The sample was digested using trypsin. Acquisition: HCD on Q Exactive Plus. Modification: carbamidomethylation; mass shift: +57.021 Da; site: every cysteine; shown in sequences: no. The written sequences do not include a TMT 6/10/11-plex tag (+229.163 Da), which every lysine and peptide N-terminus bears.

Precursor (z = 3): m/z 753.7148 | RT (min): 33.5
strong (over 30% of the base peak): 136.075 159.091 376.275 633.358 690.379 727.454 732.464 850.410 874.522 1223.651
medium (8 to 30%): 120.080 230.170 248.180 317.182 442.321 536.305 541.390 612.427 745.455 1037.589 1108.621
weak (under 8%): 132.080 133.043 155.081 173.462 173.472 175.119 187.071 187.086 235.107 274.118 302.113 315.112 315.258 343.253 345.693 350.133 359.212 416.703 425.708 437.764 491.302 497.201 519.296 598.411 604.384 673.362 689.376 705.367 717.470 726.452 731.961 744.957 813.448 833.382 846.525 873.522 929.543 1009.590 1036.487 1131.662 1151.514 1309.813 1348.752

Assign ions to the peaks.
376.275 y1
536.305 y2
633.358 y3
317.182 y3(2+)
690.379 y4
345.693 y4(2+)
850.410 y5
425.708 y5(2+)
1036.487 y6
1151.514 y7
343.253 b1
442.321 b2
541.390 b3
612.427 b4
727.454 b5
874.522 b6
1037.589 b7
1108.621 b8
1223.651 b9
833.382 y5-NH3
315.258 a1
846.525 a6
1009.590 a7
155.081 int. GP
187.071 int. AD
235.107 int. YA
274.118 int. DW-CO
302.113 int. DW
315.112 int. CGP
350.133 int. YAD
497.201 int. ADFY
120.080 F immonium
133.043 C(cam) immonium
136.075 Y immonium
159.091 W immonium
230.170 intact tag

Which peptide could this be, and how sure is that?
IVVADFYADWCGPCK
Confidence: 0.99

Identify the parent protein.
Putative thioredoxin protein (CTHT_0073130, G0SHR8, Chaetomium thermophilum), residues 23 to 37.